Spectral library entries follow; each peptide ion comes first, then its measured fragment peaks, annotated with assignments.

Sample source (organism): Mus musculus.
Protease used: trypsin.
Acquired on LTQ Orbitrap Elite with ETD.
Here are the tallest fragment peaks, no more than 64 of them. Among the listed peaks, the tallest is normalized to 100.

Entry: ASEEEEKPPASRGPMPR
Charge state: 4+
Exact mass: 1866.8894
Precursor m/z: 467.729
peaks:
131.094 42.9
147.112 15.0
159.100 86.1 (z(1))
173.451 41.1
173.470 35.3
176.102 16.7 (c(2))
260.137 40.1
276.155 16.9
305.145 30.0 (c(3))
358.195 18.9
374.180 34.7
387.191 15.0 (z(3))
424.239 15.4
434.187 27.8 (c(4))
483.729 16.8
486.233 38.5
494.311 26.2
505.220 19.1
521.215 46.6
541.266 29.7 (z(5))
542.276 14.9 (z(5)+H)
563.227 16.4 (c(5))
565.275 24.9 (z(15)³⁺)
589.322 38.3 (z(11)²⁺)
596.821 18.1
603.305 15.4
603.631 30.4
653.840 22.7 (z(12)²⁺)
654.345 26.4 (z(12)²⁺ iso1)
664.823 37.7 (c(12)²⁺)
674.871 46.6
676.411 20.3
687.871 18.9
688.368 25.4
691.913 42.9
692.270 46.0 (c(6))
692.391 40.1
694.367 17.0
700.873 21.6
701.358 23.9
702.885 16.7
718.362 26.8 (z(13)²⁺)
741.861 33.2 (c(14)²⁺)
748.377 48.3
748.890 28.2
755.875 15.5
782.885 21.2 (z(14)²⁺)
783.391 29.4 (z(14)²⁺ iso1)
805.406 43.0
847.438 36.6
847.908 44.8
848.901 14.9
849.431 17.0
855.415 26.5
855.915 78.2 (c(16)²⁺)
857.432 43.5
869.432 33.7
869.930 100.0
891.427 15.3
904.464 19.9
904.942 26.8
905.438 69.2
967.456 15.4
1566.769 16.0
$$$$
P(correct): 99%